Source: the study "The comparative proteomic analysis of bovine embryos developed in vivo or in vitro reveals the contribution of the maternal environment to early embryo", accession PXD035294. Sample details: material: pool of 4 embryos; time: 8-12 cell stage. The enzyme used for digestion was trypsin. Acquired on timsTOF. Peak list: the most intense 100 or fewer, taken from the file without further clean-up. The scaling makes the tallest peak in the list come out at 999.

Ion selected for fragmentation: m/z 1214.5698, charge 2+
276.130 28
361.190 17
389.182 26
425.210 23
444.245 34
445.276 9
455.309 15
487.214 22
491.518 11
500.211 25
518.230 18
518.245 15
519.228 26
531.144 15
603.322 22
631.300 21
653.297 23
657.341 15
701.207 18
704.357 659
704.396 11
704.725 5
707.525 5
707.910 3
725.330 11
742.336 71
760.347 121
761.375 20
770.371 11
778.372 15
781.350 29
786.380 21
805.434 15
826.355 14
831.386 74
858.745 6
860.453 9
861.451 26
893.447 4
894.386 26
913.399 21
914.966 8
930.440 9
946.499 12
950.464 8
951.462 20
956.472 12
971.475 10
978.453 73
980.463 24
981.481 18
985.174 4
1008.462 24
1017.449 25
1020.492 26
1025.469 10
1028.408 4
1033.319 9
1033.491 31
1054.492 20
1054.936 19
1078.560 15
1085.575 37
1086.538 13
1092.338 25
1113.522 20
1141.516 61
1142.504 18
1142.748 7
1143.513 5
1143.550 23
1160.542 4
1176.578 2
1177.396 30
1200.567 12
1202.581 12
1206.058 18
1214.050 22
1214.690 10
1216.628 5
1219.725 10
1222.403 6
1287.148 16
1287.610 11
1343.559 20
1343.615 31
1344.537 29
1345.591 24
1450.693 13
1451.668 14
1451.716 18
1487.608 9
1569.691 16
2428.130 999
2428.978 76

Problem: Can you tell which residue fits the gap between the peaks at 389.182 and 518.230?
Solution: That is a gap of 129.048, so it matches glutamate (E) (residue mass 129.043).

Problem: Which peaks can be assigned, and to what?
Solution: y4+ 444.245, y6+ +PY 704.357, y8+ +GV 860.453, y10+ +PQ 1085.575, y11+ +D 1200.567, y12+ +S 1287.610, y13+ +Y 1450.693, y18++ 1020.492, b4+ 389.182, b5+ +E 518.230, b6+ +L 631.300, b7+ +E 760.347, b8+ +A 831.386, b9+ +F 978.453, b10+ +Y 1141.516, b12+ +SD 1343.559, y9-NH3+ 971.475, b5-H2O+ 500.211, b7-H2O+ 742.336, a9+ 950.464, a10+ 1113.522, precursor-NH3++ 1206.058, precursor+ 2428.130, internal PYPE 487.214

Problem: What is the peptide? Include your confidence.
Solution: SGPFELEAFYSDPQGVPYPEAK [99%]

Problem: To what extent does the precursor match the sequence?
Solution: Theory gives m/z 1214.5708; the error is then -0.8 ppm.

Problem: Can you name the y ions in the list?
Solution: y4, y6, y8, y10, y11, y12, y13 and y18.